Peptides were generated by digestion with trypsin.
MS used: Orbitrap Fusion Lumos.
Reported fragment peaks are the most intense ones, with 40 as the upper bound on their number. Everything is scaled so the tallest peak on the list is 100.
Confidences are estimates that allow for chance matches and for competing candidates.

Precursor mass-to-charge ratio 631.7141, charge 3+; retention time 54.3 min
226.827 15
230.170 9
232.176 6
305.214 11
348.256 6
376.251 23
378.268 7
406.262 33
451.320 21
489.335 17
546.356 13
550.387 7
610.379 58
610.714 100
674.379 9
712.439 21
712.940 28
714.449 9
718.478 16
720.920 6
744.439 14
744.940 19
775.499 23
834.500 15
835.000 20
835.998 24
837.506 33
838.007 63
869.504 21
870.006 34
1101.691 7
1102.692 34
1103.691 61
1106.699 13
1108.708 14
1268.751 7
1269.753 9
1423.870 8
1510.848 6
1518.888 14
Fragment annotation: 451.320 -> y1, 610.379 -> y8(2+), 744.439 -> y11(2+), 406.262 -> b1, 674.379 -> b4, 1423.870 -> y11-CH4SO, 712.439 -> y11-CH4SO(2+), 378.268 -> a1, 305.214 -> cleaved tag, 712.940 -> y11-CH4SO(2+) M+1, 744.940 -> y11(2+) M+1
Peptide call: (+304.21)-TPGNIAAIRPM(+15.99)K(+304.21), 90%
Formula: C71[13C]14H147N19[15N]4O22S | Calculated monoisotopic mass: 1892.1163 Da | Matched intensity: 27% | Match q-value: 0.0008 | Precursor neutral mass: 1892.120 Da